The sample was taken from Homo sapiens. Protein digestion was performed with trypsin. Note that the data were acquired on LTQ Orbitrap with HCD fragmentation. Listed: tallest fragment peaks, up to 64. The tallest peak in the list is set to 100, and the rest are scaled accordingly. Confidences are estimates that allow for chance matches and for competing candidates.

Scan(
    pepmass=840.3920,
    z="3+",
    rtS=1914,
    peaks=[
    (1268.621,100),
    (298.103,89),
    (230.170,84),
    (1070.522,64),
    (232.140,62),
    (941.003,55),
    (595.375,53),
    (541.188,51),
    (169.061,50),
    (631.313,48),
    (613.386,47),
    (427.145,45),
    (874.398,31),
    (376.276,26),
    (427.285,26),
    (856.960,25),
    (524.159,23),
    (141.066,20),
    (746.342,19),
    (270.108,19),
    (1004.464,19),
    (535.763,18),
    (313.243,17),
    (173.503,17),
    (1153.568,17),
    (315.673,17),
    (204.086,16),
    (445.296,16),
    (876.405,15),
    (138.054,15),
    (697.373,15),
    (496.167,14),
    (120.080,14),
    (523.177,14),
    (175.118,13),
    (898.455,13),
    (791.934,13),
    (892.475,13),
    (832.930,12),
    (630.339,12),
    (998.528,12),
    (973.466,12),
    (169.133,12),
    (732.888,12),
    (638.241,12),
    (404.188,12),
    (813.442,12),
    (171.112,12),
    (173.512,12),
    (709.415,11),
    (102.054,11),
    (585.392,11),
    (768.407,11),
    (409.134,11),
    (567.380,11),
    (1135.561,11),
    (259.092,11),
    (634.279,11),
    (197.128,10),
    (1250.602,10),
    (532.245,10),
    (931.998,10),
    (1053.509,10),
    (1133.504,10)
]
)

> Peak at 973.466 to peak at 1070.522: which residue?
Taking the difference yields 97.056, in agreement with proline (P), residue mass 97.053.

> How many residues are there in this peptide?
Residues: 21.

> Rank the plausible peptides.
[+42.0106]-S[+79.9663]GEENPASK[+229.1629]PTPVQDVQGDGR
Assignment confidence: 99%

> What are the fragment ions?
ion	m/z
Imm-E	102.054
b2-H3PO4	169.061
int PV-CO	169.133
y1	175.118
int PV	197.128
whole tag	230.170
y2	232.140
int EE	259.092
b3-H3PO4	298.103
y4	404.188
b4-H3PO4	427.145
int SK[+229.1629]-H2O	427.285
int SK[+229.1629]	445.296
y5	532.245
y10++	535.763
b5-H3PO4	541.188
int PASK[+229.1629]	613.386
y6	631.313
b6-H3PO4	638.241
y7	746.342
y13++	813.442
y14++	856.960
y8	874.398
y15++	892.475
y16-H2O++	931.998
y16++	941.003
y9	973.466
y10	1070.522
b9-H3PO4	1153.568
y12	1268.621

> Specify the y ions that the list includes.
y1, y2, y4, y5, y6, y7, y8, y9, y10, y12, y13, y14, y15 and y16.

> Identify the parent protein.
Platelet-activating factor acetylhydrolase IB subunit alpha1 (PAFAH1B3, Q15102), residues 2 to 22.